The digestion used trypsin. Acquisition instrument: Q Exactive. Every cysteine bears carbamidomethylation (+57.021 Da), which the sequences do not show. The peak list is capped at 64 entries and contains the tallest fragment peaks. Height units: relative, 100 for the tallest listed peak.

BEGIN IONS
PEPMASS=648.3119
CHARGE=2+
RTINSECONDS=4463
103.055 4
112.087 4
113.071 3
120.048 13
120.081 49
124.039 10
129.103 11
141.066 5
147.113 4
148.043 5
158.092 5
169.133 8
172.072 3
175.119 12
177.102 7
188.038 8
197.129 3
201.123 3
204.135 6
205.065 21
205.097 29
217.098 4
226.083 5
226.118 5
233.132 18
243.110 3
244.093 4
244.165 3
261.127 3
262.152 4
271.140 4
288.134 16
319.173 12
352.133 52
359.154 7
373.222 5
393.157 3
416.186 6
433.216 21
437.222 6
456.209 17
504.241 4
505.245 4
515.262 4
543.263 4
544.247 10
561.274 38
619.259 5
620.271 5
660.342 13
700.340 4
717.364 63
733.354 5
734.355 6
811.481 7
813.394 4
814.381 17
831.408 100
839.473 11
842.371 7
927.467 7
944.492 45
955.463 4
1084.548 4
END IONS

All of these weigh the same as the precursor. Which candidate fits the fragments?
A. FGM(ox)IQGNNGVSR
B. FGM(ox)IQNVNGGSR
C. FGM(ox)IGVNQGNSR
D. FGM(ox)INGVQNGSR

Choice D, FGM(ox)INGVQNGSR.

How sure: high, 99%
What each peak is: 112.087 (R-NH3 immonium); 120.081 (F immonium); 158.092 (y1-NH3); 172.072 (internal-NG); 175.119 (y1); 177.102 (a2); 205.065 (internal-GM(ox)); 205.097 (b2); 233.132 (internal-M(ox)I-CO); 243.110 (internal-QN); 261.127 (internal-M(ox)I); 262.152 (y2); 271.140 (internal-NGV); 288.134 (b3-CH4SO); 319.173 (y3); 352.133 (b3); 416.186 (y4-NH3); 433.216 (y4); 515.262 (b5-CH4SO); 543.263 (y5-H2O); 544.247 (y5-NH3); 561.274 (y5); 619.259 (b6-NH3); 660.342 (y6); 700.340 (y7-NH3); 717.364 (y7); 813.394 (y8-H2O); 814.381 (y8-NH3); 831.408 (y8); 927.467 (y9-NH3); 944.492 (y9); 1084.548 (y11-CH4SO)